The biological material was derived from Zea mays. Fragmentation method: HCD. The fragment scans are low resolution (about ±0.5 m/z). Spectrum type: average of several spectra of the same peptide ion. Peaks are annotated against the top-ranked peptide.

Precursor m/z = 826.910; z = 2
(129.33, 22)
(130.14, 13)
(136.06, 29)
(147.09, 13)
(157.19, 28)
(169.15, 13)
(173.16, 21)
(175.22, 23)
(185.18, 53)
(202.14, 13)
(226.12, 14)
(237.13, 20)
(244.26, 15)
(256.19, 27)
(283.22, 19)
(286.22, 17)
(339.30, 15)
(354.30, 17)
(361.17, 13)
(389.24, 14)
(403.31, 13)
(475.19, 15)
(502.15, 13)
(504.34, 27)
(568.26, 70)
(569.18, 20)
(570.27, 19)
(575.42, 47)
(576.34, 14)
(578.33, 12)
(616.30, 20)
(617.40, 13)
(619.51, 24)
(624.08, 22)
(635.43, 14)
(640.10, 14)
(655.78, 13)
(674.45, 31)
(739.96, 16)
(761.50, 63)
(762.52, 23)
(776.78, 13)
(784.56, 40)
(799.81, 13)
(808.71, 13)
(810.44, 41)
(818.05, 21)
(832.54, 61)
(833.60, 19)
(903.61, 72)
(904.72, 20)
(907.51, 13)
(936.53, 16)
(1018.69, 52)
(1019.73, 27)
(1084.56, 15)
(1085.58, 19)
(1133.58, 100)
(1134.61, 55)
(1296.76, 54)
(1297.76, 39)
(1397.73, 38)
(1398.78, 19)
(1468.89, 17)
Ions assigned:
ion	m/z
y1 +R	175.22
y3 +VE	403.31
y4 +T	504.34
y5 +A	575.42
y6 +V	674.45
y7 +S	761.50
y8 +A	832.54
y9 +A	903.61
y10 +D	1018.69
y11 +D	1133.58
y12 +Y	1296.76
y13 +T	1397.73
y14 +A	1468.89
b2 +IA	185.18
b3 +A	256.19
b6 +TYD	635.43
y2-H2O	286.22
b4-H2O	339.30
a2 or y1-H2O	157.19
precursor-H2O 2+	818.05
imm(Y)	136.06
y5 iso1	576.34
y7 iso1	762.52
y8 iso1	833.60
y9 iso1	904.72
y10 iso1	1019.73
y11 iso1	1134.61
y12 iso1	1297.76
y13 iso1	1398.78
Ranked matches:
1) IAATYDDAASVATVER (confidence 99%)
Modified residues: none
Chemical formula: C70H113N19O27
Calculated monoisotopic mass: 1651.8053 Da
Intensity explained: 61%
Cleavages seen: 13 of 15